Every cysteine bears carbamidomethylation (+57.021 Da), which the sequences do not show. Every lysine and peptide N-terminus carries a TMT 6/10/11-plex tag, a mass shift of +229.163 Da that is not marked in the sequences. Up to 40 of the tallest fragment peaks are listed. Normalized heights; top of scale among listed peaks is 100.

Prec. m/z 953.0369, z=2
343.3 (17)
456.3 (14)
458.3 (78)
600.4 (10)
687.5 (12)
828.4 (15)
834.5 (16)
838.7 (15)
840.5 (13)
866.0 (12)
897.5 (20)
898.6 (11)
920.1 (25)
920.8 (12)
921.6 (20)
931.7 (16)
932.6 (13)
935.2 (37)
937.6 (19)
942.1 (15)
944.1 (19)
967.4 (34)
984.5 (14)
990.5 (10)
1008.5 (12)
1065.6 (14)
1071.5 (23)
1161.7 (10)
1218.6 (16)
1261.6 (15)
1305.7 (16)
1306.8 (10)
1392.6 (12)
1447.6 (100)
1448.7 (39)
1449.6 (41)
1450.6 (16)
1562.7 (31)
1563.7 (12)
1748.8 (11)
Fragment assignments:
b1+ 343.3
b2+ 456.3
y4+ 458.3
b4+ 600.4
b5+ 687.5
b6+ 834.5
y8+ 840.5
y9+ 897.5
y9+ iso1 898.6
b7+ 921.6
parent-H2O++ 944.1
y10+ 984.5
b8-H2O+ 990.5
b8+ 1008.5
b9+ 1065.6
y11+ 1071.5
y12+ 1218.6
b11+ 1261.6
y13+ 1305.7
y13+ iso1 1306.8
y14+ 1392.6
b13+ 1447.6
b13+ iso1 1448.7
y15+ 1449.6
y15+ iso1 1450.6
y16+ 1562.7
y16+ iso1 1563.7
Peptide call: LLGSSFSSGPVADGIIR
Probability: 0.99
Modifications: only the fixed ones; Elemental formula: C82[13C]4H142N21[15N]O26; Precursor error: +1.2 ppm; Matched intensity: 72%; Bonds covered: 11 of 16; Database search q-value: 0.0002; Protein: Protein sprouty homolog 2 (SPRY2, O43597)

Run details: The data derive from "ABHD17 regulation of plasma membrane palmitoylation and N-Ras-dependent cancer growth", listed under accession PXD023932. The sample was prepared from Homo sapiens. Sample conditions: strain: OCI-AML3; material: cells. Enzymatic digestion was performed using trypsin. Peptides were fragmented with CID. Fragment tolerance: 0.5 m/z.